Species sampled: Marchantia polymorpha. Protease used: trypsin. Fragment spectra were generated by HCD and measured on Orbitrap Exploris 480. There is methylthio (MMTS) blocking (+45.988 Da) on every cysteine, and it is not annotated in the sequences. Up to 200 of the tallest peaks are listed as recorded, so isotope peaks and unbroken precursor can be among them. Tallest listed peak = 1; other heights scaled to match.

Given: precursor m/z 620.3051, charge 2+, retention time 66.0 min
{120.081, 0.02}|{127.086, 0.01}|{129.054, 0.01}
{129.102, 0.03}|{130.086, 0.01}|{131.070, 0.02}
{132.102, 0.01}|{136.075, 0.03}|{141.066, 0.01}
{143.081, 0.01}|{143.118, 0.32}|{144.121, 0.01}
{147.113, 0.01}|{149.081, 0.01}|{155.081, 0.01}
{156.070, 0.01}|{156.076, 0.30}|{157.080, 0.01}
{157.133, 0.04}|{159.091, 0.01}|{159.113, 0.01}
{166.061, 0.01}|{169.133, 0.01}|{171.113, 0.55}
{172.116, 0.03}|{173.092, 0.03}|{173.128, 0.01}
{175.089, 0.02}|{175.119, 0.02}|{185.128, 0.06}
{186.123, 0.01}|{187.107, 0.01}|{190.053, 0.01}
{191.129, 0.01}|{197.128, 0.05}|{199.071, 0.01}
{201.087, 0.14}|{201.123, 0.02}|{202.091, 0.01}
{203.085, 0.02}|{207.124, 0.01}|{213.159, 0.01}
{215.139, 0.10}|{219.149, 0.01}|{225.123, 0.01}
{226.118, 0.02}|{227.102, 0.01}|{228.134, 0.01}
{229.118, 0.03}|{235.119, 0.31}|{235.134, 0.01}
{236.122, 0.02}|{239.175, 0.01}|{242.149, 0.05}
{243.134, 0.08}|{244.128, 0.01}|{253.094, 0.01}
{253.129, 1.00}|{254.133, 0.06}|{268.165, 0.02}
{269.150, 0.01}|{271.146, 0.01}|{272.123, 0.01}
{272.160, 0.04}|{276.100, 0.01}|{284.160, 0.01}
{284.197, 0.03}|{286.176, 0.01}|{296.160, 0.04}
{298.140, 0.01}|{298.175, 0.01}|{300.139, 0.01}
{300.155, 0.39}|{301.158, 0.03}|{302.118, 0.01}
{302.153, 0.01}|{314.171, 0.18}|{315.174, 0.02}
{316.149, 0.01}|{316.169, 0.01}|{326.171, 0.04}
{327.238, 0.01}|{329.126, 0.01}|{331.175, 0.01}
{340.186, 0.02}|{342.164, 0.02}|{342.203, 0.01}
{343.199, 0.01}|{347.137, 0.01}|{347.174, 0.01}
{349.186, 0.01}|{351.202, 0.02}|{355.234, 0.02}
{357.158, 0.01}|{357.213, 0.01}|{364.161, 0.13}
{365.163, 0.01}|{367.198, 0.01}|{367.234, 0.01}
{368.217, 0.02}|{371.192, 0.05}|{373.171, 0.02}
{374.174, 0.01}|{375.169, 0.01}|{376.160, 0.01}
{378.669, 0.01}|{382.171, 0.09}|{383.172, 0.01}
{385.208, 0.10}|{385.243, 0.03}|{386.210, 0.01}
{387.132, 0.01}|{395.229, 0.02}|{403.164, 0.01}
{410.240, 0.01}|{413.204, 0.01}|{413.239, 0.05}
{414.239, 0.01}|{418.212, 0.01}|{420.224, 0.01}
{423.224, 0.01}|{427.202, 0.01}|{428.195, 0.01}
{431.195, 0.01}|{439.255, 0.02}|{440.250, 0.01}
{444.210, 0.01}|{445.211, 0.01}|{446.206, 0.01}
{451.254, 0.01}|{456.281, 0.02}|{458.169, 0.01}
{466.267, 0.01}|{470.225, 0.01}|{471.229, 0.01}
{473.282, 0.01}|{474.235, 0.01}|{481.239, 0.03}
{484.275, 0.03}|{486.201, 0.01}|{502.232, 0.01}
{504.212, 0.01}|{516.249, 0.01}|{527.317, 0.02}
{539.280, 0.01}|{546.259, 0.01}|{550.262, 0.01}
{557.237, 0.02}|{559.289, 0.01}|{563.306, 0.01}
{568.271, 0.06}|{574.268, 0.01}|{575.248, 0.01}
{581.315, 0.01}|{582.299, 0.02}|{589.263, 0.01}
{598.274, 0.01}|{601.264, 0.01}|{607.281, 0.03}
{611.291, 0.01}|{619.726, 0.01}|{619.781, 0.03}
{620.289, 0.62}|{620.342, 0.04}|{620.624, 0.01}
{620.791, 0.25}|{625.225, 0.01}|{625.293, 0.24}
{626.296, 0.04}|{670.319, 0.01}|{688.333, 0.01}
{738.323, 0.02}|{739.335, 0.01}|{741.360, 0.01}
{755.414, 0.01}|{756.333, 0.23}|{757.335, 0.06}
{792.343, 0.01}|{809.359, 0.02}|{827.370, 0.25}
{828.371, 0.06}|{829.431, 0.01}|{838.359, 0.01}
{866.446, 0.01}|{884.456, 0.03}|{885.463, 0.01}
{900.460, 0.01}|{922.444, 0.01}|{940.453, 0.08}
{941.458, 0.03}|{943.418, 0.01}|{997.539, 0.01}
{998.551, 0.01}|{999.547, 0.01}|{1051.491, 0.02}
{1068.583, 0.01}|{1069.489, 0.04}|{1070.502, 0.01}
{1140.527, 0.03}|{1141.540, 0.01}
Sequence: VAELAMGSVEPH (firm)
Mods: none | Monoisotopic mass: 1238.5965 Da | Error: -0.7 ppm | Matched intensity: 72% | Bond coverage: 11 of 11 | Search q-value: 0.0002
Annotated peaks:
m/z 253.129: y2
m/z 171.113: b2
m/z 300.155: b3
m/z 143.118: a2
m/z 235.119: y2-H2O
m/z 156.076: y1
m/z 827.370: y8
m/z 625.293: y6
m/z 756.333: y7
m/z 314.171: AEL internal
m/z 201.087: AE internal
m/z 364.161: y3-H2O
m/z 215.139: EL-CO internal
m/z 385.208: AELA internal
m/z 382.171: y3
m/z 243.134: EL internal
m/z 940.453: y9
m/z 254.133: y2 13C
m/z 757.335: y7 13C
m/z 828.371: y8 13C
m/z 185.128: LA internal
m/z 568.271: y5
m/z 413.239: b4
m/z 326.171: VEP internal
m/z 626.296: y6 13C
m/z 272.160: a3
m/z 157.133: LA-CO internal
m/z 1069.489: y10
m/z 296.160: AEL-H2O internal
m/z 481.239: y4
m/z 941.458: y9 13C
m/z 385.243: a4
m/z 229.118: VE internal
m/z 607.281: y6-H2O
m/z 484.275: b5
m/z 173.092: AE-CO internal
m/z 301.158: b3 13C
m/z 172.116: b2 13C
m/z 1140.527: y11
m/z 226.118: GSV-H2O internal
m/z 809.359: y8-H2O
m/z 456.281: a5
m/z 738.323: y7-H2O
m/z 175.089: AM-CO internal
m/z 203.085: AM internal
m/z 201.123: VE-CO internal
m/z 373.171: GSVE internal
m/z 1051.491: y10-H2O
m/z 236.122: y2-H2O 13C
m/z 315.174: AEL internal 13C
m/z 395.229: b4-H2O
m/z 386.210: AELA internal 13C
m/z 144.121: a2 13C
m/z 225.123: EL-H2O internal
m/z 365.163: y3-H2O 13C
m/z 187.107: SV internal
m/z 1070.502: y10 13C
m/z 413.204: SVEP internal
m/z 276.100: MGS internal
m/z 347.137: AMGS internal
m/z 1141.540: y11 13C
m/z 922.444: y9-H2O
m/z 466.267: b5-H2O
m/z 227.102: EP internal
m/z 445.211: ELAM internal
m/z 316.149: SVE internal
m/z 550.262: y5-H2O
m/z 157.080: y1 13C
m/z 741.360: b8-H2O
m/z 383.172: y3 13C
m/z 414.239: b4 13C
m/z 378.669: y7++
m/z 298.140: SVE-H2O internal
m/z 375.169: MGSV internal
m/z 244.128: GSV internal
m/z 202.091: AE internal 13C
m/z 316.169: LAM internal
m/z 374.174: GSVE internal 13C
m/z 159.113: SV-CO internal